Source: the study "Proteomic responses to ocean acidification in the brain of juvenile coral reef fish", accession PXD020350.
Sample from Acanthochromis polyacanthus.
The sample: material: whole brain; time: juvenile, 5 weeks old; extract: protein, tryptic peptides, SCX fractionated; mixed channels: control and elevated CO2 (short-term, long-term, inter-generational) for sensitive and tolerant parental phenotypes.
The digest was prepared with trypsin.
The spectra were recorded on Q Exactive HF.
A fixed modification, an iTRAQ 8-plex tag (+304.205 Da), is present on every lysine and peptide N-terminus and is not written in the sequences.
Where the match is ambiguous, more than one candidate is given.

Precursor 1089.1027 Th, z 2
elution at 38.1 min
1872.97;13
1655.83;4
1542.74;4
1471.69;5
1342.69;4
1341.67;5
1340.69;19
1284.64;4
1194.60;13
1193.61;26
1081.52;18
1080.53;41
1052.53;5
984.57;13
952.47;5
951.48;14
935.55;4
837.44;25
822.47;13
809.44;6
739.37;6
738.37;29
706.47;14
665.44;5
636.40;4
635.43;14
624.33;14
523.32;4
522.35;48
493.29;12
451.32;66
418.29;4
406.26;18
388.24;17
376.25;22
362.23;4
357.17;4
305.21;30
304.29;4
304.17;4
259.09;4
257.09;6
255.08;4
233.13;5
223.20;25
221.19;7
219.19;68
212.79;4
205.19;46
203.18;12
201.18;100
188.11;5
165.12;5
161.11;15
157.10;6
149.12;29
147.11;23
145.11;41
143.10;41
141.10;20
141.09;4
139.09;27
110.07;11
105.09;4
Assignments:
- y1, 451.32
- y2, 522.35
- b7, 1080.53
- whole tag, 305.21
- b4, 738.37
- b8, 1193.61
- b5, 837.44
- b1, 406.26
- y3, 635.43
- b6, 951.48
- y4, 706.47
- b3, 624.33
- y6, 984.57
- b2, 493.29
- a5, 809.44
- a7, 1052.53
- b11, 1542.74
- b12, 1655.83
- internal NEI, 357.17
Top hit: TSMNVNEIFMAIAK
Assignment confidence: 95%
Lower-ranked matches: TAM[Oxidation]NVNEIFMAIAK - 5%
Backbone bonds with an ion: 12 of 13; Precursor neutral mass: 2176.191 Da